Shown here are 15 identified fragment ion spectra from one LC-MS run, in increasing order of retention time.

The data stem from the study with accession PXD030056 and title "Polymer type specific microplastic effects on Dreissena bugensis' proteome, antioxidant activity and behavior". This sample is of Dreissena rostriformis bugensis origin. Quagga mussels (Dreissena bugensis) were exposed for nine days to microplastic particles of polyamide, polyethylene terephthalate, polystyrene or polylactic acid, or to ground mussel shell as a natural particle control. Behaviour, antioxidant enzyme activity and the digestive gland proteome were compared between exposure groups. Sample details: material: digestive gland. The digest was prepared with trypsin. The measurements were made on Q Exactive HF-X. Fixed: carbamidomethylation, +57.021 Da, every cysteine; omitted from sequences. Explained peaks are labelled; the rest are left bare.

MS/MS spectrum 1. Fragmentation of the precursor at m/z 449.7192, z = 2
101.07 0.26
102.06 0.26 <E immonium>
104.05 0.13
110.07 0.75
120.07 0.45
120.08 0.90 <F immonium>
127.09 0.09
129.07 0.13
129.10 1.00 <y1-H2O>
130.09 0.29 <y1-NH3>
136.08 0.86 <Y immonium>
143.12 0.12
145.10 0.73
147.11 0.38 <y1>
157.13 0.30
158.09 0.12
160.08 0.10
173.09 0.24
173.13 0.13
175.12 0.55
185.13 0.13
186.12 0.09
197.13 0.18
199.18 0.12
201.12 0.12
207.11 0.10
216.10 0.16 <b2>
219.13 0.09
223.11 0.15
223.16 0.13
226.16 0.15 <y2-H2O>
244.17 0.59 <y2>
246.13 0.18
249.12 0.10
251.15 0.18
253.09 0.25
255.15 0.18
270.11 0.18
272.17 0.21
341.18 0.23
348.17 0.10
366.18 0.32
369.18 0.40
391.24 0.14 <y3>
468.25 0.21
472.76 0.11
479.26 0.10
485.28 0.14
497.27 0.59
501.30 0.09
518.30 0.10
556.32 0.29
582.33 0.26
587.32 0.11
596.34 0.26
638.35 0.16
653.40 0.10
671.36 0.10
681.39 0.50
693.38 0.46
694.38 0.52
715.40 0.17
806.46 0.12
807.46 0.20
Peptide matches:
- TNEYFPK: 0.90
Protein: PFU domain-containing protein (DPMN_057134, A0A9D4HVR4)

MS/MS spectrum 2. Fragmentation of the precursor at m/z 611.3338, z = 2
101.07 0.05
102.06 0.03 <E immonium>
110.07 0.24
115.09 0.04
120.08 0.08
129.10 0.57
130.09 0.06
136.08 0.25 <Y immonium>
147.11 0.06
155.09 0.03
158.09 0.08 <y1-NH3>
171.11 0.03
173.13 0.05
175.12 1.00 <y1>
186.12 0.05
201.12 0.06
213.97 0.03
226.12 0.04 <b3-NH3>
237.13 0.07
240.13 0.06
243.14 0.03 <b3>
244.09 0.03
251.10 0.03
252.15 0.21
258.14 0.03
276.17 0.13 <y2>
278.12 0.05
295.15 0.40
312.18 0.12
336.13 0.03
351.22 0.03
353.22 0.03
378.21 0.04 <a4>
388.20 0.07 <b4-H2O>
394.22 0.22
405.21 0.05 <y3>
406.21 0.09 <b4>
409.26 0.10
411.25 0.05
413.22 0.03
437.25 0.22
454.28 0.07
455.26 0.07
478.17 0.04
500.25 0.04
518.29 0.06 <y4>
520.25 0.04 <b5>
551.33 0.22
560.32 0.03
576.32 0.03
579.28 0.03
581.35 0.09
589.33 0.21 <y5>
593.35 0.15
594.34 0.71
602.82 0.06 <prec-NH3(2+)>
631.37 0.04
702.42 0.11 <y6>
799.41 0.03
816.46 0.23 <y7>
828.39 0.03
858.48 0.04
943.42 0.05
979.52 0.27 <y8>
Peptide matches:
- GGKYNLAIETR: 0.99
Protein: cathepsin X (DPMN_097718, A0A9D4LAR8)

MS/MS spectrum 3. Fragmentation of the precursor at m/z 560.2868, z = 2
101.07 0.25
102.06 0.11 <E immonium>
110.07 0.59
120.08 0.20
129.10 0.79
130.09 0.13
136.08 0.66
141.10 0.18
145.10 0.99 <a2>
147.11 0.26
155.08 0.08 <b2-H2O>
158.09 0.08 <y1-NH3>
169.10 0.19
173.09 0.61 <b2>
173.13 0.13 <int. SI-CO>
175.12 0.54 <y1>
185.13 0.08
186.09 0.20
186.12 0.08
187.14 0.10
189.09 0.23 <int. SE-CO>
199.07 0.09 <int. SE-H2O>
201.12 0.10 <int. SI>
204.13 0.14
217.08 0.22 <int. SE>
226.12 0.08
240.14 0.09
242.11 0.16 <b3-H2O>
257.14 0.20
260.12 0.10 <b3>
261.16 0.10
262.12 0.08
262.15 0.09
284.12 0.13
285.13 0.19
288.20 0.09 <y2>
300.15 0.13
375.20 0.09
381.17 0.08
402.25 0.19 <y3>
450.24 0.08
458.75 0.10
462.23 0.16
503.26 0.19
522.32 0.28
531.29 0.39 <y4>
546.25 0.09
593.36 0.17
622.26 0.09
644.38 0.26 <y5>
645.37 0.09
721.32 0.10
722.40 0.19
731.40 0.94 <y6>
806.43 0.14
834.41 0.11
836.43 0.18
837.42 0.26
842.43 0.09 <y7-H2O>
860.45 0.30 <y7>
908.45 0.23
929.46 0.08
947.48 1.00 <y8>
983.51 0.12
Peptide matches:
- TASESIENIR: 0.99
Protein: Uncharacterized protein (DPMN_093692, A0A9D4L3S0)

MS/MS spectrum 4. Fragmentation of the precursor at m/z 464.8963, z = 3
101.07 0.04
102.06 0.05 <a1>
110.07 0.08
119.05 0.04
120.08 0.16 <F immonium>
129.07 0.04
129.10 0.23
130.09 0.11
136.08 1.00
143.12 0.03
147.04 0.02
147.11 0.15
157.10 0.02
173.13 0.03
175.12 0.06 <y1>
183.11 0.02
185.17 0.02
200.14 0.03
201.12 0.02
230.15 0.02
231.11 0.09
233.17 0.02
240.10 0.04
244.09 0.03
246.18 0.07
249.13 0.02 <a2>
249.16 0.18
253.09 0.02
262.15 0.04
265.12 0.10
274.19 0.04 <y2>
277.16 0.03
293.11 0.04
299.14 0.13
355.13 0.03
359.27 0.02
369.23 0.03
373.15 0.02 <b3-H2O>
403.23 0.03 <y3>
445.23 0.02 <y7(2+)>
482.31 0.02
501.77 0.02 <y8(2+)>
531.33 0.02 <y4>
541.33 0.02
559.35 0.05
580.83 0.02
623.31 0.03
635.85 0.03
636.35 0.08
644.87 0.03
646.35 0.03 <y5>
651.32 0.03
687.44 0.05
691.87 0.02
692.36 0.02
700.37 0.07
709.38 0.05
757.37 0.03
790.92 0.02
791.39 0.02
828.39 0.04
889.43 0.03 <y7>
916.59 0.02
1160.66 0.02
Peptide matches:
- EFNINEDKEVR: 0.90
Protein: ubiquitinyl hydrolase 1 (DPMN_117840, A0A9D4GIZ0)

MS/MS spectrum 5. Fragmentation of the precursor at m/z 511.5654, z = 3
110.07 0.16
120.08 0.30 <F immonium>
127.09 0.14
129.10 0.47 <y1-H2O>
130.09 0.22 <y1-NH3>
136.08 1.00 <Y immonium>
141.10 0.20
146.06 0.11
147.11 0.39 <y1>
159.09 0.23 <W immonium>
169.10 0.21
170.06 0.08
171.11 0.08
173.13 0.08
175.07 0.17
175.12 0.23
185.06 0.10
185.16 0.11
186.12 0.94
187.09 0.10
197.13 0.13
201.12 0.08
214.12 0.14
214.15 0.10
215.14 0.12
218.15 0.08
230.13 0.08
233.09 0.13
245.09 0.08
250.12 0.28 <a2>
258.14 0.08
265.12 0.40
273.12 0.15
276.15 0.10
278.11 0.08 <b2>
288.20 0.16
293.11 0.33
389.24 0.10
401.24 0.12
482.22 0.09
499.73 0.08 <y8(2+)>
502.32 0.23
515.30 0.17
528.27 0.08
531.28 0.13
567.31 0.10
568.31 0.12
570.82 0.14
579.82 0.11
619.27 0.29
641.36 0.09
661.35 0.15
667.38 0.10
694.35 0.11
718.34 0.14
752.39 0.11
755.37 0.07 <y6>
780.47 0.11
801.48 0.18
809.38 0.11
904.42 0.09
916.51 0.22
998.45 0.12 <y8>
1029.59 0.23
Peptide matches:
- NYAWDQSDKFMK: 0.90

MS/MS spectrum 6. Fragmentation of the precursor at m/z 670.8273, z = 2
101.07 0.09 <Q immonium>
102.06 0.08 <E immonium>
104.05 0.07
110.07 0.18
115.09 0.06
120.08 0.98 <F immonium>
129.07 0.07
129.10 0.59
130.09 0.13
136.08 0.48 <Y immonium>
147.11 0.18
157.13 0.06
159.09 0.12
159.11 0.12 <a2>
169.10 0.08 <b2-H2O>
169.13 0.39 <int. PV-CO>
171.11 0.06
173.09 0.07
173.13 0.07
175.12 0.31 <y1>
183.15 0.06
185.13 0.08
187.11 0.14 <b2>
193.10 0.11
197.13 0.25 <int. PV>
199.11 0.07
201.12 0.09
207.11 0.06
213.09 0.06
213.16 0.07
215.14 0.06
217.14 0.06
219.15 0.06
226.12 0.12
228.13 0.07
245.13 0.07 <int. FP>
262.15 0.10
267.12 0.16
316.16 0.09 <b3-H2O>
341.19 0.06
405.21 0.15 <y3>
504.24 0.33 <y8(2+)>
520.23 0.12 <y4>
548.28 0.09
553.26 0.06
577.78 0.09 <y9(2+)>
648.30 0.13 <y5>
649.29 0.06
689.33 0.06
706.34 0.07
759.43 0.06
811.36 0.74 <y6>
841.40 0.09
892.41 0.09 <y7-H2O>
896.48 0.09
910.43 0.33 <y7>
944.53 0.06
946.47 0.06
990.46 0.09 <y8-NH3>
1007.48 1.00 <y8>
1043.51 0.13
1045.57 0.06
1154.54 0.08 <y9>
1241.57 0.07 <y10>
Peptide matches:
- VSFPVYQDTER: 0.99
Protein: Selenoprotein P N-terminal domain-containing protein (DPMN_170250, A0A9D4DZ40)

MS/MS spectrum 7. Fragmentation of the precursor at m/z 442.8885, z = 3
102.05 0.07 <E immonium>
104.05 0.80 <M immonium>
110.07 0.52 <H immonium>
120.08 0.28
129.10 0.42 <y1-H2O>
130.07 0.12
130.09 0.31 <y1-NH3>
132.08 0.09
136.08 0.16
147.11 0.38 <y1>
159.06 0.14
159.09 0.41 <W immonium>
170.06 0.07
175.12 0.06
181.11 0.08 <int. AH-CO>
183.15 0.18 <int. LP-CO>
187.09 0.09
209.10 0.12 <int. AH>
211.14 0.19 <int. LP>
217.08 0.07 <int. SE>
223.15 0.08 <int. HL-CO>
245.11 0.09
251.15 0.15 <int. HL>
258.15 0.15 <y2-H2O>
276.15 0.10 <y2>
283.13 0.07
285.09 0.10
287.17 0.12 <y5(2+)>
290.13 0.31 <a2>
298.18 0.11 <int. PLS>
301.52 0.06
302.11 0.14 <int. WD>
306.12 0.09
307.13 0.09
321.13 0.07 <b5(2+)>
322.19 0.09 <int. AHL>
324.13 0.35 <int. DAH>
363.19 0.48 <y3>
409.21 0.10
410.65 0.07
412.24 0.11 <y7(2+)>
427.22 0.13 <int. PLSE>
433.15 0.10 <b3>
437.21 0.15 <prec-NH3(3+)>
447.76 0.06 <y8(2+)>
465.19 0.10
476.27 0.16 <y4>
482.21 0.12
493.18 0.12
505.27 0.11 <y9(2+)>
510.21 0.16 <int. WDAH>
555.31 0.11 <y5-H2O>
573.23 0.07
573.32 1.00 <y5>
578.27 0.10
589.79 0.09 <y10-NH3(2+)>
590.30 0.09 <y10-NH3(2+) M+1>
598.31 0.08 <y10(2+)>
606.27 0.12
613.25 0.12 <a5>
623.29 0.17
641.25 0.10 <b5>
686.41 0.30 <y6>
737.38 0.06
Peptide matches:
- MWDAHLPLSEK: 0.99
Protein: HP domain-containing protein (DPMN_188841, A0A9D4IBQ5)

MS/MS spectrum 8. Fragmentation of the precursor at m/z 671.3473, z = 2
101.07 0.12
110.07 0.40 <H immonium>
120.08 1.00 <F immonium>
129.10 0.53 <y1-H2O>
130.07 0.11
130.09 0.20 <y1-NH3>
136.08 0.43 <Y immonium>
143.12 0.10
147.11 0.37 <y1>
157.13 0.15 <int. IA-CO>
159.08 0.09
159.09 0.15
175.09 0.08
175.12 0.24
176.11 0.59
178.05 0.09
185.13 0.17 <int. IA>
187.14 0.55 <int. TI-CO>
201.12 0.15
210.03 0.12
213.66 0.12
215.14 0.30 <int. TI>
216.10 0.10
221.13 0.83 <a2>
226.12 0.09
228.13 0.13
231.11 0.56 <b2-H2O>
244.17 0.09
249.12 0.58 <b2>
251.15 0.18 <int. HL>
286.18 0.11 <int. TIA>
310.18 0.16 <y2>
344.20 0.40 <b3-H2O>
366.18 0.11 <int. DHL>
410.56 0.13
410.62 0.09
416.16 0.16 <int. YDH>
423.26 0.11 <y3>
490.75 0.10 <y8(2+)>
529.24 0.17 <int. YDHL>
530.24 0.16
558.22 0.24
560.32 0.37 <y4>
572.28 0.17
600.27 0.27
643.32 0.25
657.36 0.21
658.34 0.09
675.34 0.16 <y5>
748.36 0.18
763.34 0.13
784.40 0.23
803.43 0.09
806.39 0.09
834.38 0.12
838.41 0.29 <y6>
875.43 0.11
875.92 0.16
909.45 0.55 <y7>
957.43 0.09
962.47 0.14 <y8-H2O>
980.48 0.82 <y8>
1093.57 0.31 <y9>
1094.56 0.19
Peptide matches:
- FTIAAYDHLYK: 0.99

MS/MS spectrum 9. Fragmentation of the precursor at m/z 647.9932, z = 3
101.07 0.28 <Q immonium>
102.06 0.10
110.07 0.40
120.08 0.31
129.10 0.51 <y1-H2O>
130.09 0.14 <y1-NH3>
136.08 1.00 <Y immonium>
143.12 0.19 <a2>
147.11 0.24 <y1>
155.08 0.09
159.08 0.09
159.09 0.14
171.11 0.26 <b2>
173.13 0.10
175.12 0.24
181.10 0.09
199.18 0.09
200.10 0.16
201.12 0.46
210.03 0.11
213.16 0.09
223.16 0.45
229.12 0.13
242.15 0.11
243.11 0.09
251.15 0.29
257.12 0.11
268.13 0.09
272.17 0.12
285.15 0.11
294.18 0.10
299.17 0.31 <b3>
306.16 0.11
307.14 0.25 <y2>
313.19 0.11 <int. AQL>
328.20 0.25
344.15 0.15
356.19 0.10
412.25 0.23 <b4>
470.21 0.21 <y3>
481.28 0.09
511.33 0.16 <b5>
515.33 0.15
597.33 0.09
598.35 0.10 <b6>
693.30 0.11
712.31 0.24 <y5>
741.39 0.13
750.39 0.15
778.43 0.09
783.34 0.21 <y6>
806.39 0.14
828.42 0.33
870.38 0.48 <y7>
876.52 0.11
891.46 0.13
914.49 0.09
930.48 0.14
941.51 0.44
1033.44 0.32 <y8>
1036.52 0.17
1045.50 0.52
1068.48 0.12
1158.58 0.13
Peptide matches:
- VAQLVSPTLYSANQYCK: 0.99
Protein: MAM and LDL-receptor class A domain-containing protein 2 (DPMN_011741, A0A9D4N149)

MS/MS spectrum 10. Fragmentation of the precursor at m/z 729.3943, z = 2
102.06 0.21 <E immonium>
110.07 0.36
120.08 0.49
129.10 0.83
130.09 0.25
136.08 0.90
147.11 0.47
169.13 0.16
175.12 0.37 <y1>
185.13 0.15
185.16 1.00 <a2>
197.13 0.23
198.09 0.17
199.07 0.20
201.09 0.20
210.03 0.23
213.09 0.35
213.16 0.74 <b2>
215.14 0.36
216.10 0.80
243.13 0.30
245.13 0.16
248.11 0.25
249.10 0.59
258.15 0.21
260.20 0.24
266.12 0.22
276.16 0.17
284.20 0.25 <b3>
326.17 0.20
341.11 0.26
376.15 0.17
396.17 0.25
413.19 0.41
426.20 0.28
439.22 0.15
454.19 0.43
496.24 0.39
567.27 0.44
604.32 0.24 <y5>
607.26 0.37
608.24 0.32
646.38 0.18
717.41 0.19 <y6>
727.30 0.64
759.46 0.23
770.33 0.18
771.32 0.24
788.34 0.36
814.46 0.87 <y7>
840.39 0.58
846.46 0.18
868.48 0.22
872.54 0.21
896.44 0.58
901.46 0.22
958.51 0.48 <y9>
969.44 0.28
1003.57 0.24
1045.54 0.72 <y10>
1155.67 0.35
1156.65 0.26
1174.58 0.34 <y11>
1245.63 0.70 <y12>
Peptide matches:
- VIAESGSPLATWAR: 0.99
Protein: Carboxylic ester hydrolase (DPMN_055326, A0A9D4HTY9)

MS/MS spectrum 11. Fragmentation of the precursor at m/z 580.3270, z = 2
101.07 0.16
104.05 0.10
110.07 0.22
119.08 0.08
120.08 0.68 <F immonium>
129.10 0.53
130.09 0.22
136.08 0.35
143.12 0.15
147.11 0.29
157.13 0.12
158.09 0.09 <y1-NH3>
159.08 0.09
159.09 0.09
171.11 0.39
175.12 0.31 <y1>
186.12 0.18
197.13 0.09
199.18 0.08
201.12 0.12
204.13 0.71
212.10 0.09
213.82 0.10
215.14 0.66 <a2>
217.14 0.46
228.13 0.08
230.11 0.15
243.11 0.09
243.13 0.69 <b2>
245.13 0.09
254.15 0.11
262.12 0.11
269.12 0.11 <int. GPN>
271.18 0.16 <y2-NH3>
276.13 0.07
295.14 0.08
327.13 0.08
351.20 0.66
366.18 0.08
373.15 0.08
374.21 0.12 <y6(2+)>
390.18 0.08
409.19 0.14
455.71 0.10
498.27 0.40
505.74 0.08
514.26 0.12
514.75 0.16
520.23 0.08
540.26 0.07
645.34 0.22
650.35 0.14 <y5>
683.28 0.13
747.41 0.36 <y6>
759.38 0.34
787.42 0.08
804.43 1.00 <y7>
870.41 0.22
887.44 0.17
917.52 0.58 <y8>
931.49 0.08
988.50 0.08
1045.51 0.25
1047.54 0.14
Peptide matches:
- LEIGPNTFIR: 0.99
Another precursor seems to contribute: LGTQNFFFGK [z=2] - y1 147.11, b2 171.11, y2 204.13, y3 351.20, y4 498.27, y5 645.34, y6 759.38, y7 887.44, y9 1045.51

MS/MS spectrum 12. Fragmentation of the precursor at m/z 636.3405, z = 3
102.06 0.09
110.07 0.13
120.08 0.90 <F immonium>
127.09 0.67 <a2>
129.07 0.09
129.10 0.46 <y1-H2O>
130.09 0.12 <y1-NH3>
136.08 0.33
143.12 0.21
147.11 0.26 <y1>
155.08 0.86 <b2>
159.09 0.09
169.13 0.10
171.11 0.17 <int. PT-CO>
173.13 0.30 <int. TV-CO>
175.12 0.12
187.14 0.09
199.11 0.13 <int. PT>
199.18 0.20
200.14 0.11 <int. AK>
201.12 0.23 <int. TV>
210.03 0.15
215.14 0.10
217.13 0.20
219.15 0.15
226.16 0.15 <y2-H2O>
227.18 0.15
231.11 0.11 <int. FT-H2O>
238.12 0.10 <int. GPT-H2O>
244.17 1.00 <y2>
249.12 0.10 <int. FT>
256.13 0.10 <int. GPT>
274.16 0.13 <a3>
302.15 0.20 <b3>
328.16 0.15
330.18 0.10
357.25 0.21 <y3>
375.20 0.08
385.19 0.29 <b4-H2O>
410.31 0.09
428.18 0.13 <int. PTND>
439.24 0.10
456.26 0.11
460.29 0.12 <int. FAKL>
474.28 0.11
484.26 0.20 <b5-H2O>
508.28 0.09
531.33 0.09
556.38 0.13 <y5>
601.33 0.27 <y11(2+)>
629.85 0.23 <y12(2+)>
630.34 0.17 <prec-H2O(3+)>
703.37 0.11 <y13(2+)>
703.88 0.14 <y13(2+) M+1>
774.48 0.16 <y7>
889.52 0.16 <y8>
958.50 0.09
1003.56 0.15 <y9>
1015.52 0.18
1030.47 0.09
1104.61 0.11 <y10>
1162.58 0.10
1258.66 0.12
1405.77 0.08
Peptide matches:
- GPFTVFGPTNDAFAKLPK: 0.99
Protein: FAS1 domain-containing protein (DPMN_136189, A0A9D4G0F2)

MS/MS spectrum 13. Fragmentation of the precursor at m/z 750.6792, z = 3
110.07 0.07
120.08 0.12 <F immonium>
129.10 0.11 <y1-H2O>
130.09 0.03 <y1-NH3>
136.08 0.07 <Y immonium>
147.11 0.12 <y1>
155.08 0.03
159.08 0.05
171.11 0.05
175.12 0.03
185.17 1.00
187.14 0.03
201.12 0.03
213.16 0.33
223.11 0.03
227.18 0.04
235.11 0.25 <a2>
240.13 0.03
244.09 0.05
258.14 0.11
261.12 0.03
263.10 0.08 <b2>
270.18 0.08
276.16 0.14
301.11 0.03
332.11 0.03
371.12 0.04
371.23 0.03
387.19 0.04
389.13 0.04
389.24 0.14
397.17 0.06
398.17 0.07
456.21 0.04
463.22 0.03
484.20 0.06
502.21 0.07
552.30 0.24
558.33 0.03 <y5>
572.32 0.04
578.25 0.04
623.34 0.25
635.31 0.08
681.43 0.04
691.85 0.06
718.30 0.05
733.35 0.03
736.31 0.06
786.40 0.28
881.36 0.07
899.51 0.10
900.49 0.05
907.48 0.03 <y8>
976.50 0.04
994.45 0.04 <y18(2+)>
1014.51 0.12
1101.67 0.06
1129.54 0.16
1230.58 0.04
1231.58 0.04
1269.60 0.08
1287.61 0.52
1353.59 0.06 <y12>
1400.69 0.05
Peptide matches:
- DFAGPYFVSEDDMAFGRPTK: 0.90
Protein: Transmembrane protein 222 (DPMN_123523, A0A9D4GUL3)
Another precursor seems to contribute: VLGTDDLYAYIEK [z=2] - b2 213.16, b3 270.18, y2 276.16, y3 389.24, y4 552.30, y5 623.34, y6 786.40, y8 1014.51, y9 1129.54, y11 1287.61, y12 1400.69

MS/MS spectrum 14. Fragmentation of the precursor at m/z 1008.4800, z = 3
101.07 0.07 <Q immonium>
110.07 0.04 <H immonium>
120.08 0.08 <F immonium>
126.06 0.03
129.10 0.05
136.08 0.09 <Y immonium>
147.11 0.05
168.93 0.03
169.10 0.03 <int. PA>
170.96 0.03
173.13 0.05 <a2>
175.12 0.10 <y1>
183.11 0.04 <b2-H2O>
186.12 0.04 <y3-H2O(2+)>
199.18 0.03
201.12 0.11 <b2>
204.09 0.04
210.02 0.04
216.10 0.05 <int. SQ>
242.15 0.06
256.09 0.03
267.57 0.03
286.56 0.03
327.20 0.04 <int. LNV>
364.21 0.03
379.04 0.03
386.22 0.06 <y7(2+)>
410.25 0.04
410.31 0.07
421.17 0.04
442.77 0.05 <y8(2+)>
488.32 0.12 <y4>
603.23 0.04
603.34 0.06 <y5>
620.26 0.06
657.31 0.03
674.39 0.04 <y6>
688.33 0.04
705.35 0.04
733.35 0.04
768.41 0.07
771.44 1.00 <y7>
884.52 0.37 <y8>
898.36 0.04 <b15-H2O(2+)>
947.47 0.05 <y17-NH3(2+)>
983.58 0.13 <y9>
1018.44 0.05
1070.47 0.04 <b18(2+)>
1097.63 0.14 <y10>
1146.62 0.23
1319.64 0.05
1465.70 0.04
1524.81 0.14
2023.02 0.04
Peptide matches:
- LSSQFEEEYHTDMESLNVLPADVLTR: 0.90
Protein: Cysteine--tRNA ligase, cytoplasmic (DPMN_014890, A0A9D4NCL4)

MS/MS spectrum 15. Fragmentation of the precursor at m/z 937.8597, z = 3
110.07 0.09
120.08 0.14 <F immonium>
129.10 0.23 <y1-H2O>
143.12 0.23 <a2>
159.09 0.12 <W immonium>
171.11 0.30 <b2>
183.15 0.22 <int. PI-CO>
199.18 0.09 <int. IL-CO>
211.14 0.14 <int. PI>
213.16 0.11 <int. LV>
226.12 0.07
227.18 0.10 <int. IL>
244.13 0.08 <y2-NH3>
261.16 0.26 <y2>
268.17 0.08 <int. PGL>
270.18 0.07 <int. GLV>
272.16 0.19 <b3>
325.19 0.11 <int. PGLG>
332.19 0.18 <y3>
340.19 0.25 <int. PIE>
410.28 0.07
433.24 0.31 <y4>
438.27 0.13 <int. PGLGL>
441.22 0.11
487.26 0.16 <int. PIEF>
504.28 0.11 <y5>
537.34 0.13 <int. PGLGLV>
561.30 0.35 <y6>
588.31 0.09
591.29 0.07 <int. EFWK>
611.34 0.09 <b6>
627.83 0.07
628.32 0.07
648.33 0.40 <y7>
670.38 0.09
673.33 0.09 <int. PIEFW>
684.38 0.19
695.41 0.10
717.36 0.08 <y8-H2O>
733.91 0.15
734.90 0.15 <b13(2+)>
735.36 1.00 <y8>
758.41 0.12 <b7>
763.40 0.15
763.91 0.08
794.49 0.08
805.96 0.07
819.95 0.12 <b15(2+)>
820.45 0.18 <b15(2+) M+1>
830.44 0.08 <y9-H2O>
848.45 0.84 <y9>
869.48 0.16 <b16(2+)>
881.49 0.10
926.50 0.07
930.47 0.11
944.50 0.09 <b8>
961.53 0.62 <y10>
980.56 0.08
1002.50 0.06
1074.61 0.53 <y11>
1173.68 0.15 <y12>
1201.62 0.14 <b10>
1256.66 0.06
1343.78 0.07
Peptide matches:
- GITPIEFWKEPGLGLVILLSSGATANK: 0.99
Protein: Cytochrome c oxidase subunit 3 (COX3, A0A1P8NLY0)